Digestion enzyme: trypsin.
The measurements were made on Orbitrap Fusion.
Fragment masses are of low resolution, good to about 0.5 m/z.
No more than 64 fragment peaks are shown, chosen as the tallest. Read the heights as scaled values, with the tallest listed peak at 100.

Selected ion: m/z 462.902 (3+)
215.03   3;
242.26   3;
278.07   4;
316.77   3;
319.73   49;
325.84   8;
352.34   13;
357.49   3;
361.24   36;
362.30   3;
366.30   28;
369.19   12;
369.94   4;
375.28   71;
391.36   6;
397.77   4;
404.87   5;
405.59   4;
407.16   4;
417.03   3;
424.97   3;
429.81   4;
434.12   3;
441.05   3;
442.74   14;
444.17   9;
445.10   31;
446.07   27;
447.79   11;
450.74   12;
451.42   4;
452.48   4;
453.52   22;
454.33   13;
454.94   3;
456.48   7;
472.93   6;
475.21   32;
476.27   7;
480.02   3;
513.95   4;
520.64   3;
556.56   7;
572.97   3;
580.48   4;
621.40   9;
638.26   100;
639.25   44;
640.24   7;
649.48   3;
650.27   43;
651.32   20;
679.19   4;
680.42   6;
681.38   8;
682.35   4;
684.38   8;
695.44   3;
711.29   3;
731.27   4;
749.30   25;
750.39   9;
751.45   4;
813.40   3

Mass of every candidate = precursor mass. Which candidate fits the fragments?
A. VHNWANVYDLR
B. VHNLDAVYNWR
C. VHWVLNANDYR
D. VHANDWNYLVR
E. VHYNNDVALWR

Chosen: B (VHNLDAVYNWR). Series b and y, matched ions: 1 for A, 12 for B, 5 for C, 1 for D and 2 for E.

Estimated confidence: 99%
Peaks accounted for: 638.26 = y4; 375.28 = b7++; 319.73 = y4++; 639.25 = y4 13C; 650.27 = b6; 361.24 = y2; 475.21 = y3; 366.30 = b7-H2O++; 749.30 = b7; 651.32 = b6 13C; 369.19 = y5++; 447.79 = b8-H2O++; 750.39 = b7 13C; 476.27 = y3 13C; 362.30 = y2 13C